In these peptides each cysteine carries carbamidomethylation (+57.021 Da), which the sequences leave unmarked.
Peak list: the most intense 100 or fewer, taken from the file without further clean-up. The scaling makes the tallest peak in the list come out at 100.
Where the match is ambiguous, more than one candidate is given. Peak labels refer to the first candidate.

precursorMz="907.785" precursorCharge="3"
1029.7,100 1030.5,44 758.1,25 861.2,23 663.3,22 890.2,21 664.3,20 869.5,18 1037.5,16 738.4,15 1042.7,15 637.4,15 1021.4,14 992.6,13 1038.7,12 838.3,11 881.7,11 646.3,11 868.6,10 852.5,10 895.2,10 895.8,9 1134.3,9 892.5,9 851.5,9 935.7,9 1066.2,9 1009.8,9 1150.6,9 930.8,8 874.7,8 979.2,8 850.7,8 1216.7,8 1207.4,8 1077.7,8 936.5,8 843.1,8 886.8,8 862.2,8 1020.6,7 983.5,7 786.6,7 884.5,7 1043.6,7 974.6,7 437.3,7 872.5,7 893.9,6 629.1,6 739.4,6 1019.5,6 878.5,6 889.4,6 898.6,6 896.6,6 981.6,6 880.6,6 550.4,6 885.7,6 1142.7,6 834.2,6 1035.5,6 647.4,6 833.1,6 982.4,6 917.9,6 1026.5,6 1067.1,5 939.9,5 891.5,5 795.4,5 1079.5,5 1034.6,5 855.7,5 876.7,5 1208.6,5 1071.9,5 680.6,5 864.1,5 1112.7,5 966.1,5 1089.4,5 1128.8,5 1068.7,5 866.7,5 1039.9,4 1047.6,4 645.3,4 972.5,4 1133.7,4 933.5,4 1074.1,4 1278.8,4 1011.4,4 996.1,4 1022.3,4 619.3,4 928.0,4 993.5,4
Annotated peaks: y3 (437.3) | y4 (550.4) | y5 (637.4) | b6-NH3 (646.3) | b6-NH3 M+1 (647.4) | b6 (663.3) | y6 (738.4) | y6 M+1 (739.4) | y13^2 (758.1) | y14^2 (838.3) | y7 (851.5) | b8 (861.2) | b8 M+1 (862.2) | y15^2 (895.8) | y16^2 (930.8) | b18^2 (992.6) | y18^2 (1029.7) | y8 (1037.5) | b20-H2O^2 (1077.7) | y9 (1150.6) | b11 (1207.4) | b11 M+1 (1208.6) | b22^2 (1216.7)
First choice: TQGYNVPTAN[+0.9840]CPGPILWLTSLFDR (moderate, 65%); or TQGYN[+0.9840]VPTANCPGPILWLTSLFDR (very low, 15%); or TQ[+0.9840]GYNVPTANCPGPILWLTSLFDR (very low, 15%)
Precursor neutral mass: 2720.333 Da

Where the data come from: Sample species: Magallana gigas. Enzymatic digestion was performed using trypsin. Low-resolution MS/MS; allow 0.5 m/z on fragment masses.